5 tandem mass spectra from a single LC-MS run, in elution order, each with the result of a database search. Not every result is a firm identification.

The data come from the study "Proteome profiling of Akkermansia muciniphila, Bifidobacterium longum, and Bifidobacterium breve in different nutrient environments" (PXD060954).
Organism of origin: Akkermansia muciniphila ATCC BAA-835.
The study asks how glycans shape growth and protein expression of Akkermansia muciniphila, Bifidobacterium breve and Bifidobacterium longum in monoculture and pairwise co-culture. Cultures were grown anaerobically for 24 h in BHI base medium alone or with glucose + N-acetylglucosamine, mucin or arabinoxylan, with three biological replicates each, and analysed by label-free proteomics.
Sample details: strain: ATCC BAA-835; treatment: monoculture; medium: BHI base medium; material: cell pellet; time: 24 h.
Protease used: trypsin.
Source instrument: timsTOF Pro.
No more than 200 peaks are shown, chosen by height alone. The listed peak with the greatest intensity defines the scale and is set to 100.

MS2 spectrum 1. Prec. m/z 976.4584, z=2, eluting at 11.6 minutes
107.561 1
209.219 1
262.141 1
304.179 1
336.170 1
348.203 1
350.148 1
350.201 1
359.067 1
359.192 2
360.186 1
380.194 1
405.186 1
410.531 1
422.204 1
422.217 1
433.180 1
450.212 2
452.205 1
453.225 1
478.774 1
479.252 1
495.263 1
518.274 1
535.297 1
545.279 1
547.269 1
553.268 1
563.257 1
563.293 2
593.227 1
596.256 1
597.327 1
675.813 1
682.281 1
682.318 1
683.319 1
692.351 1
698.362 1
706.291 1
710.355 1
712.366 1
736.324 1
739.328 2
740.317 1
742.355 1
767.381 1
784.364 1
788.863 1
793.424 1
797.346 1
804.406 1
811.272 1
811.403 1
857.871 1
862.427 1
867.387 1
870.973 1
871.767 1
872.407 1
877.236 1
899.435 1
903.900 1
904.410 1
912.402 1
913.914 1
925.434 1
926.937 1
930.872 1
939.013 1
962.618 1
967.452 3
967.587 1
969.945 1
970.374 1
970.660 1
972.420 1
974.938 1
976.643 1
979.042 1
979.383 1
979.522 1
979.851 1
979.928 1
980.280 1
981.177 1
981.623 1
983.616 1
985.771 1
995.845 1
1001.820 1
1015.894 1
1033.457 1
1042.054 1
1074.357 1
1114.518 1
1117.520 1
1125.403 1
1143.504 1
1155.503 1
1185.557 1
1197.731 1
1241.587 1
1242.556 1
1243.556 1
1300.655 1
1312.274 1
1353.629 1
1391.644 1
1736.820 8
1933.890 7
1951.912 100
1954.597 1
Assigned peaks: 262.141 (y2), 359.192 (y3), 553.268 (y5), 682.318 (y6), 739.328 (y7), 925.434 (y9), 1242.556 (y12), 1736.820 (y16), 450.212 (b4), 563.293 (b5), 710.355 (b6), 811.403 (b7), 1114.518 (b10), 433.180 (b4-NH3), 545.279 (b5-H2O), 692.351 (b6-H2O), 788.863 (b15-NH3 2+), 422.217 (a4), 535.297 (a5), 967.452 (precursor-H2O 2+), 1951.912 (precursor), 683.319 (y6 iso1), 1243.556 (y12 iso1)
Call: NTPHIFTSESVGEGHPDK (probable)

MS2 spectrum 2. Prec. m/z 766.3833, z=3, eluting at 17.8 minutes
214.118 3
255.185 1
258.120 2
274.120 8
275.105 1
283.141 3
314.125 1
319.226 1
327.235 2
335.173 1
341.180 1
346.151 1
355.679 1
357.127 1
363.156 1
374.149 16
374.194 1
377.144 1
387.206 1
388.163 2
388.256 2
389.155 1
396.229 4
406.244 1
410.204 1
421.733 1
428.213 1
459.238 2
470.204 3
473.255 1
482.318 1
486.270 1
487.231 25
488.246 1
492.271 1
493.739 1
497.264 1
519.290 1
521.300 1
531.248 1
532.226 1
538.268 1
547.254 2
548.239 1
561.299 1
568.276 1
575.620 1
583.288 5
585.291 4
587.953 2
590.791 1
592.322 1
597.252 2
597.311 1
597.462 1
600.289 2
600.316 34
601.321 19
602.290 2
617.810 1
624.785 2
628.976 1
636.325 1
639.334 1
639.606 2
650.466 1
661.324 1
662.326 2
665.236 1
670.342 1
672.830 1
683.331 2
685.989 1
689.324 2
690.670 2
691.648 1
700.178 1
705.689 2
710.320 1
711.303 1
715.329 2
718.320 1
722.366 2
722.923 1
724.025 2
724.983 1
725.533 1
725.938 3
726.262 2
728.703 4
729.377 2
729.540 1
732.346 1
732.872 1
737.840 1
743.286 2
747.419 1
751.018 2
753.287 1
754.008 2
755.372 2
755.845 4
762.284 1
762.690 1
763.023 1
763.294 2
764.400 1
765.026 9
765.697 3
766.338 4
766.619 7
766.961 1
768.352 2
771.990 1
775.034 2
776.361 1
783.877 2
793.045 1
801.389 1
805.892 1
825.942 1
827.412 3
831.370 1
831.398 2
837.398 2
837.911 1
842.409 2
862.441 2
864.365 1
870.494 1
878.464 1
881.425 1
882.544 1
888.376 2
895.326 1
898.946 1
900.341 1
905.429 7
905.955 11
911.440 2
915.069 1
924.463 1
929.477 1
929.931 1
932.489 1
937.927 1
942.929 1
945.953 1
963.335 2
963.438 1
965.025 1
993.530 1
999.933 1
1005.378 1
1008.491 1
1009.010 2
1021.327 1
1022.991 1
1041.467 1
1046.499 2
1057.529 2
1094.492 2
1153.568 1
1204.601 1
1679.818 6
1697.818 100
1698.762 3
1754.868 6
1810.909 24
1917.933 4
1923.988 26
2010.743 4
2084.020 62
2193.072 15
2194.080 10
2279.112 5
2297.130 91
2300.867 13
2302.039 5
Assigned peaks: 388.256 (y4), 519.290 (y5), 764.400 (y8), 932.489 (y10), 1204.601 (y13), 1697.818 (y18), 1810.909 (y19), 905.955 (y19 2+), 1923.988 (y20), 2084.020 (y21), 214.118 (b2), 374.149 (b3), 487.231 (b4), 600.316 (b5), 683.331 (b13 2+), 662.326 (y14-H2O 2+), 1679.818 (y18-H2O), 470.204 (b4-NH3), 583.288 (b5-NH3), 538.268 (b10-H2O 2+), 346.151 (a3), 459.238 (a4), 2297.130 (precursor), 274.120 (int C[Carbamidomethyl]L), 283.141 (int NPA), 387.206 (int C[Carbamidomethyl]LI), 486.270 (int VC[Carbamidomethyl]LI), 601.321 (b5 iso1)
Call: NVC[Carbamidomethyl]LIPTSAHGTNPASSAMAGLK (probable)

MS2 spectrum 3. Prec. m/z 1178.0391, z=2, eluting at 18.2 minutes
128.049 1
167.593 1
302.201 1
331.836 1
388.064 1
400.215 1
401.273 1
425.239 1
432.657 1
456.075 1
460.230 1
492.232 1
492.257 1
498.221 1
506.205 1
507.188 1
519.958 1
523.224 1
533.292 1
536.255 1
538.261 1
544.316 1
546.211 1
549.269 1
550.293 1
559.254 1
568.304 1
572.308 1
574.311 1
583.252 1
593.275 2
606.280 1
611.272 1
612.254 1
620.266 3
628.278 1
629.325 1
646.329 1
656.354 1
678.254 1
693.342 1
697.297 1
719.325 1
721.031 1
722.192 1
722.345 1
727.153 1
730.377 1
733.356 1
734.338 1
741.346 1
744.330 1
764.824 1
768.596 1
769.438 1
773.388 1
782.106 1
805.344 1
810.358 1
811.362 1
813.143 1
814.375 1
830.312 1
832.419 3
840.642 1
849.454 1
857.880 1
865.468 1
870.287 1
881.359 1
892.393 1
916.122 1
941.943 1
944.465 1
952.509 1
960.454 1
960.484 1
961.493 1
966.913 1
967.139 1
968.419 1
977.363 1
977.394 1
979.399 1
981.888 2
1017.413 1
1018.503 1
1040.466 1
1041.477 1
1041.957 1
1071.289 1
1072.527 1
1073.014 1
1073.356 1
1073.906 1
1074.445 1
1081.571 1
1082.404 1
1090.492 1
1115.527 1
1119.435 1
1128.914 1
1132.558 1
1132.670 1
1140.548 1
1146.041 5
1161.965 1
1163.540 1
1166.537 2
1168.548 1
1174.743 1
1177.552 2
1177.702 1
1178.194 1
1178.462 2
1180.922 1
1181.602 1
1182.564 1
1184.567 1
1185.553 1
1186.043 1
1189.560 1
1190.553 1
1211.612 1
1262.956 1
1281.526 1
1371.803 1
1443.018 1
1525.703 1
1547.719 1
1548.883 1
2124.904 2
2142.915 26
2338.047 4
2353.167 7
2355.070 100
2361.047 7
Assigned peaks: 492.257 (y4), 549.269 (y5), 810.358 (y8), 968.419 (y10), 1166.537 (y12), 892.393 (y18 2+), 2142.915 (y21), 425.239 (b4), 572.308 (b5), 832.419 (b7), 960.484 (b8), 1189.560 (b11), 2124.904 (y21-H2O), 544.316 (a5), 1146.041 (precursor-CH4SO 2+), 2355.070 (precursor), 1190.553 (b11 iso1)
Call: VIPDFM[Oxidation]IQGGDPTGTGM[Oxidation]GGPGYR (uncertain)

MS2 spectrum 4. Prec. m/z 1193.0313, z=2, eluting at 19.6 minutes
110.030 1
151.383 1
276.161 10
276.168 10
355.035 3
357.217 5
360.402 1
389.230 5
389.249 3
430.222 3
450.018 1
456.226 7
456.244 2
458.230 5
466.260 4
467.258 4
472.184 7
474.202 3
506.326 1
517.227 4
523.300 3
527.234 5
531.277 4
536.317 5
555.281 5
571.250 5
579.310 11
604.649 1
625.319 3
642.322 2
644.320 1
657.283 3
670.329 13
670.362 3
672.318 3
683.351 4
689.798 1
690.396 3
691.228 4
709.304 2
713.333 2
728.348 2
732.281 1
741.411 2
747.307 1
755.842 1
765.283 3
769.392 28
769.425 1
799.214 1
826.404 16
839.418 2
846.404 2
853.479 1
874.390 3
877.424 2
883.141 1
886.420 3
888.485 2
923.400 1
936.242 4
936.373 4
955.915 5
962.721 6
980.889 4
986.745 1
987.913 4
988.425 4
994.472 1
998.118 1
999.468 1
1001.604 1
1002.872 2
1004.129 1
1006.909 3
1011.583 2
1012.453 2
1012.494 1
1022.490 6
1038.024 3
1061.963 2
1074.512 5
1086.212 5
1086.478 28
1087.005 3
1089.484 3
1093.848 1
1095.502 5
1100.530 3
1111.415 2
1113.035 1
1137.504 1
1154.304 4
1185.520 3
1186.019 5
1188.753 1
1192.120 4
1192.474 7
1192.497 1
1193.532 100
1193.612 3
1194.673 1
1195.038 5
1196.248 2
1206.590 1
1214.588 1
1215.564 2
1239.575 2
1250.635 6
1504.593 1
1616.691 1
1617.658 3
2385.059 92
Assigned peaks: 276.168 (y2), 389.249 (y3), 536.317 (y4), 683.351 (y5), 1012.494 (y8), 1616.691 (y15), 987.913 (y18 2+), 571.250 (b5), 670.329 (b6), 769.392 (b7), 826.404 (b8), 994.472 (y8-H2O), 657.283 (y11-NH3 2+), 955.915 (y18-CH4SO 2+), 642.322 (a6), 456.226 (int VPVC[Carbamidomethyl])
Call: DVPVC[Carbamidomethyl]VVGGGDSAC[Carbamidomethyl]EEAM[Oxidation]FLTR (probable)

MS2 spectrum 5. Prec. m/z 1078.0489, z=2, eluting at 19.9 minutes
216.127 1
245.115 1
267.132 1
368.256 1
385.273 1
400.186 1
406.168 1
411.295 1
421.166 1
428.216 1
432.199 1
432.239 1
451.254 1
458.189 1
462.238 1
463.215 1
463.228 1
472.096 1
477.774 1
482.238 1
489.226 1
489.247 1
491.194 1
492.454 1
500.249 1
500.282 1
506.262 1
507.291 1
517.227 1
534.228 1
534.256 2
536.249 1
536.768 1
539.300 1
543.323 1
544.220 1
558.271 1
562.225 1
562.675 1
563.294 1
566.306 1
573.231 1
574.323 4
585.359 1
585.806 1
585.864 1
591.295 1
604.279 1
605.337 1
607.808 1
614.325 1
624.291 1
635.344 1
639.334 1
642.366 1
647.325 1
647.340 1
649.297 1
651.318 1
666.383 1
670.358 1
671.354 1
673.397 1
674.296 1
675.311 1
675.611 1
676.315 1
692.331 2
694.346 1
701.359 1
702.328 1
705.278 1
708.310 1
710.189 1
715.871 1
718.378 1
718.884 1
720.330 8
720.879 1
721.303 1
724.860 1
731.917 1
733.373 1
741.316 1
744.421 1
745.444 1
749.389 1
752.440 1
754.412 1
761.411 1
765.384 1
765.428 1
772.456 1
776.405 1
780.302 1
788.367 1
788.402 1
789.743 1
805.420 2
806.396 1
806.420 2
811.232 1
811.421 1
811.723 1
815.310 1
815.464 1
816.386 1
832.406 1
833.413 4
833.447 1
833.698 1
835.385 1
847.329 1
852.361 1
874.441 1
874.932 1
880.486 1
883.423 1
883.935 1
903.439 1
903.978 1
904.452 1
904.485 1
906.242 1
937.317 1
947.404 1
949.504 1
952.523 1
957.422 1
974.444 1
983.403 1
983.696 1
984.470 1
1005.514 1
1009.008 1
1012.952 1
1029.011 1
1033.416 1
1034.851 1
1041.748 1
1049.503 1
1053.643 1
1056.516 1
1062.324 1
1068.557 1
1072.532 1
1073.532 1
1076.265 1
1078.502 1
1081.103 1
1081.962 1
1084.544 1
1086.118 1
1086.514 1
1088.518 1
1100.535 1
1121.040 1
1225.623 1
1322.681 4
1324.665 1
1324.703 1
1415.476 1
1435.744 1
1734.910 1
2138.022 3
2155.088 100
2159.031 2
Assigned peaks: 574.323 (y5), 744.421 (y7), 815.464 (y8), 952.523 (y9), 1225.623 (y12), 1322.681 (y13), 1435.744 (y14), 718.378 (y14 2+), 811.421 (y15 2+), 1734.910 (y16), 421.166 (b4), 534.256 (b5), 720.330 (b6), 833.413 (b7), 1088.518 (b10), 702.328 (b6-H2O), 692.331 (a6), 805.420 (a7), 2155.088 (precursor), 718.884 (y14 2+ iso1), 806.420 (a7 iso1)
Call: GYEALWLPGTDHAGIATQVR (probable)